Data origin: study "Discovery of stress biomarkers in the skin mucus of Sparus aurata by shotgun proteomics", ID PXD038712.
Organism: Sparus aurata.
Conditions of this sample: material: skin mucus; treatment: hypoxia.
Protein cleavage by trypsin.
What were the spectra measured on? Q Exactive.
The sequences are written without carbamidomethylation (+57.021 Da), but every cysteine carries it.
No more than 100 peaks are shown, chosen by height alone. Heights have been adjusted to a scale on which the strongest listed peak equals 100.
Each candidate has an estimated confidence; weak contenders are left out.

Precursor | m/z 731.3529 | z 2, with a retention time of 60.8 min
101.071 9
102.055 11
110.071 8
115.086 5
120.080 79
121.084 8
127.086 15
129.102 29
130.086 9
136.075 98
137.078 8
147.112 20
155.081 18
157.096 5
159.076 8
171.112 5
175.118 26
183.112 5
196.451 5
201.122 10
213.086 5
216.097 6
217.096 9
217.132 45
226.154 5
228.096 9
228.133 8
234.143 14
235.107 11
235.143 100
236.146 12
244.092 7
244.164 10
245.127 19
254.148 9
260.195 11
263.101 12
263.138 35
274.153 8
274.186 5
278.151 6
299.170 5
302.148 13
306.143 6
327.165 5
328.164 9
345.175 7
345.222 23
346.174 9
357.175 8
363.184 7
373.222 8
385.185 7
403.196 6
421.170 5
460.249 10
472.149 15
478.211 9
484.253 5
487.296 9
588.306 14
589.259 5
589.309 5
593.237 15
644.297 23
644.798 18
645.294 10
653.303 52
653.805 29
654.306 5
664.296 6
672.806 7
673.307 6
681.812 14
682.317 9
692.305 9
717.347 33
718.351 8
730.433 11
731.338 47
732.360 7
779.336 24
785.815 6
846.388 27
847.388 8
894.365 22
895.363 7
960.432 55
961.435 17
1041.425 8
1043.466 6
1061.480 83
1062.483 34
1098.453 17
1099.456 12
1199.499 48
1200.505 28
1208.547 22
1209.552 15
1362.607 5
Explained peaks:
- 1061.480: y9
- 120.080: F immonium
- 960.432: y8
- 653.303: y11^2+
- 1062.483: y9 M+1
- 717.347: y6
- 653.805: y11^2+ M+1
- 129.102: a2
- 846.388: y7
- 175.118: y1
- 345.222: y3
- 644.297: y11-H2O^2+
- 1208.547: y10
- 644.798: y11-H2O^2+ M+1
- 961.435: y8 M+1
- 1209.552: y10 M+1
- 588.306: y5
- 681.812: y12^2+
- 302.148: int(GPF)
- 102.055: E immonium
- 460.249: y4
- 645.294: y11-H2O^2+ M+2
- 254.148: b3
- 682.317: y12^2+ M+1
- 346.174: int(PFT)
- 328.164: int(PFT-H2O)
- 101.071: Q immonium
- 847.388: y7 M+1
- 718.351: y6 M+1
- 121.084: F immonium M+1
- 672.806: y12-H2O^2+
- 403.196: int(GPFT)
- 673.307: y12-H2O^2+ M+1
- 1043.466: y9-H2O
- 654.306: y11^2+ M+2
- 157.096: b2
- 589.309: y5 M+1
- 1362.607: y12
- 274.186: y2
- 484.253: b5-H2O
- 589.259: int(PFTNE)
- 226.154: a3
Proposed sequence: VGPFTNEEQDAVR (0.99)
Precursor mass error: +1.1 ppm
Intensity explained: 46%
Bonds covered: 12 of 12
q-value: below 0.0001
Measured neutral mass: 1460.691 Da
Likely also present: YVTGFDSVDDESK, 2+, precursor 731.32. Ions: y1 147.112, y2 234.143, b2 263.138, y3 363.184, y4 478.211, y5 593.237, y6 692.305, y7 779.336, y8 894.365, y9 1041.425, y10 1098.453, b10 1099.456, y11 1199.499